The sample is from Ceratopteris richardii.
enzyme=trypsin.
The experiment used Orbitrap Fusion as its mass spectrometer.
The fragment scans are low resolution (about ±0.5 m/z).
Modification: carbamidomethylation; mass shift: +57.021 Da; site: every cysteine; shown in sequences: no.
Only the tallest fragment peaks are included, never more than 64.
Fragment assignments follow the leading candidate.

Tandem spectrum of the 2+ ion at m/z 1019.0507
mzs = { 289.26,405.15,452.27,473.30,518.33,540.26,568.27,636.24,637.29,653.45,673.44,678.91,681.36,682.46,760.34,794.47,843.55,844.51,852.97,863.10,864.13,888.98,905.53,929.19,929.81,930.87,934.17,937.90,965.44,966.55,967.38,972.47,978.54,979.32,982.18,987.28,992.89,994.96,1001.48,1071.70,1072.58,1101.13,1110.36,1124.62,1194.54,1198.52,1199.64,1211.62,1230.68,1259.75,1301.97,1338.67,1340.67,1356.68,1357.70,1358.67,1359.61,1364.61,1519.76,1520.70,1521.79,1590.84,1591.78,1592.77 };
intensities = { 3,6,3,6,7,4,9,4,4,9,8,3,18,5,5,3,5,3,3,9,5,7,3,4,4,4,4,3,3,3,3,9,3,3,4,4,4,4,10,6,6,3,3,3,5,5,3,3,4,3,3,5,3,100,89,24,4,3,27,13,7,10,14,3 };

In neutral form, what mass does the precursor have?
Taking the proton mass 1.00728 off the m/z and then multiplying by 2 gives 2036.087 Da.

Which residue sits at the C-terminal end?
Lysine (K)

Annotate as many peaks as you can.
518.33 b5, 653.45 a6, 673.44 y6, 678.91 y13++, 681.36 b6, 682.46 b6 iso1, 843.55 y8, 844.51 y8 iso1, 934.17 y17++, 966.55 b9, 972.47 y9, 1071.70 y10, 1194.54 b11, 1259.75 y12, 1338.67 y13-H2O, 1356.68 y13, 1357.70 y13 iso1, 1364.61 b13, 1519.76 y14, 1520.70 y14 iso1, 1590.84 y15

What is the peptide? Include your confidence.
IGYIAYPSTVEGLGDQLLK
Confidence: 0.99
Could also be: none in contention

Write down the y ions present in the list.
y6, y8, y9, y10, y12, y13, y14, y15 and y17.